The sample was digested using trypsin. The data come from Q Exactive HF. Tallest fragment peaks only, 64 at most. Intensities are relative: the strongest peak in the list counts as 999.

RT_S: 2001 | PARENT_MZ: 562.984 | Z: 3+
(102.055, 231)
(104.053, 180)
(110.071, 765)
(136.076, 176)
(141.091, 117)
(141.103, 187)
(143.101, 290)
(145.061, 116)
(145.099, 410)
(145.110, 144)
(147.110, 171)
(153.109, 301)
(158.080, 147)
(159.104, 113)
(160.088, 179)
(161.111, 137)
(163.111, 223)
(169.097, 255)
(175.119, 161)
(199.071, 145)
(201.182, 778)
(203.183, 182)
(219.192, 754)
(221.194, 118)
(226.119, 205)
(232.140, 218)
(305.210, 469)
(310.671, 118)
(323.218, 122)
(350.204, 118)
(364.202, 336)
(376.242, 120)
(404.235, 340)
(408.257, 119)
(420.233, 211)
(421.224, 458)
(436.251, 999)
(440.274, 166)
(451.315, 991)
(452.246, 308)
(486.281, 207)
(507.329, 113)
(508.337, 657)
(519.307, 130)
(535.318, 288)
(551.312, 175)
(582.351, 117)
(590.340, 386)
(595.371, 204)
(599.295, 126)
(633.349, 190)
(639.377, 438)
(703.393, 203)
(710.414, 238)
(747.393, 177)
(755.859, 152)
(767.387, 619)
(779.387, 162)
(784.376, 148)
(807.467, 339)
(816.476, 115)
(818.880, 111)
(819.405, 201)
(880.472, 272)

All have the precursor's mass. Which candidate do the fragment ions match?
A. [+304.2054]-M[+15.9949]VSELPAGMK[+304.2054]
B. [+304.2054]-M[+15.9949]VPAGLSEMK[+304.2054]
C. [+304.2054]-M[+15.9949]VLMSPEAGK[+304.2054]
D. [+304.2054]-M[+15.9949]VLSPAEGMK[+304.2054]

A, i.e. [+304.2054]-M[+15.9949]VSELPAGMK[+304.2054].

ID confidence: 99%
Ions assigned: y1 (451.315), y2 (582.351), y3 (639.377), y4 (710.414), y5 (807.467), y5^2 (404.235), b1 (452.246), b2 (551.312), b4 (767.387), b5 (880.472), b4-CH4SO (703.393), b5-CH4SO (816.476), internal-PAG (226.119), imm(E) (102.055), imm(M) (104.053), intact tag (305.210)